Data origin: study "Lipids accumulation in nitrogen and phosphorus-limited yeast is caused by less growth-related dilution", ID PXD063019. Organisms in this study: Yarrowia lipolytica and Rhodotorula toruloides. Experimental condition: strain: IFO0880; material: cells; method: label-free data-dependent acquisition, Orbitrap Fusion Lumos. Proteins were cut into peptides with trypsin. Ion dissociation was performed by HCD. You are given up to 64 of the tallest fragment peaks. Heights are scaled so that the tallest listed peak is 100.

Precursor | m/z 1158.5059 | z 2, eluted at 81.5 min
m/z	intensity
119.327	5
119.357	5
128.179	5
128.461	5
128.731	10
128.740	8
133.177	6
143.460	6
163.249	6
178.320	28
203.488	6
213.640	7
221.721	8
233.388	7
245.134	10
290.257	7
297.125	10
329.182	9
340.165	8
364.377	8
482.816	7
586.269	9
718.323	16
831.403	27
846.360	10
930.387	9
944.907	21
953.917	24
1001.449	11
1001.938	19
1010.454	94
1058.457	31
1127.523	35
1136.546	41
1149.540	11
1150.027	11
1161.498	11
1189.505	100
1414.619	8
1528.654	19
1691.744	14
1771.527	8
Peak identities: 297.13 [y2 +MF], 1127.52 [y10], 930.39 [b9], 1058.46 [b10 +Q], 1189.51 [b11 +M], 1528.65 [b15], 1691.74 [b16 +Y], 846.36 [b16^2+], 953.92 [b18^2+ +TN], 1010.45 [b19^2+ +L], 944.91 [b18-H2O^2+], 1001.45 [b19-H2O^2+], 1001.94 [b19-NH3^2+], 1161.50 [a11], 245.13 [LM internal], 329.18 [TNL internal], 340.17 [PGGQ internal]
Suggested sequence: ASDSGVFEHQMPGGQYTNLMF
Certainty: fairly confident
Calculated mass: 2314.9987 Da
Error: -0.6 ppm
Explained intensity: 62%
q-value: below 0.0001
Observed mass: 2314.997 Da
Termini: one end was not made by the enzyme